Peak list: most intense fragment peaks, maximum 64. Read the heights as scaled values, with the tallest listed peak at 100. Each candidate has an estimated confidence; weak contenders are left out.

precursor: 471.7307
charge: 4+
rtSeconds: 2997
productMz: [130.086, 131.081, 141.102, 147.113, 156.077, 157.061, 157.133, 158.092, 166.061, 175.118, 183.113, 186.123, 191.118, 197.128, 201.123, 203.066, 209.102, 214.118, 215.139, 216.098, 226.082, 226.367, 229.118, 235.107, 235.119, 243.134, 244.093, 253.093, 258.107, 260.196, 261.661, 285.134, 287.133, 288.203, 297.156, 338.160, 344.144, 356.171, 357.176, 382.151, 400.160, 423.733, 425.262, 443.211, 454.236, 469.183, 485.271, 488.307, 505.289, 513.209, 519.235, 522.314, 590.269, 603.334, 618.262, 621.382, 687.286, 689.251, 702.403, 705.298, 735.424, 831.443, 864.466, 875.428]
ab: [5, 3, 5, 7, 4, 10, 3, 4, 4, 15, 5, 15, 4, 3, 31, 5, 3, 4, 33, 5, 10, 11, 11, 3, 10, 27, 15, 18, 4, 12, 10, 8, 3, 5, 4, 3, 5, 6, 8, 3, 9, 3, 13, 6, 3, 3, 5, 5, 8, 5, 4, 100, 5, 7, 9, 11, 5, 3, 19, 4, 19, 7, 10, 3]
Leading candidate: AFHDFSSDLENVPHLR - firm
Elemental formula: C84H122N24O26
Theoretical neutral mass: 1882.8962 Da
Error: -1.3 ppm
Explained intensity: 42%
Bonds covered: 10 of 15
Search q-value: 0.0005
Protein's organism: Homo sapiens
Measured neutral mass: 1882.894 Da
Assignments: 522.314 (y4) | 735.424 (y6) | 175.118 (y1) | 425.262 (y3) | 621.382 (y5) | 864.466 (y7) | 261.661 (y4^2+) | 400.160 (int FHD) | 618.262 (b5) | 357.176 (int LEN) | 505.289 (y4-NH3) | 356.171 (b3) | 288.203 (y2) | 687.286 (b6-H2O) | 344.144 (b6-H2O^2+) | 590.269 (a5) | 158.092 (y1-NH3) | 191.118 (a2) | 705.298 (b6) | 338.160 (b3-H2O) | 423.733 (y7-H2O^2+)

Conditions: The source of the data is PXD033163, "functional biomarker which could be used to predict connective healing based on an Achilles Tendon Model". Organism(s): Homo sapiens. The sample: material: Achilles tendon biopsy; clinical group: acute Achilles tendon rupture; method: C18 nanoLC, Q Exactive HF, data-dependent HCD. The proteins underwent trypsin digestion. Fragmentation was carried out by HCD.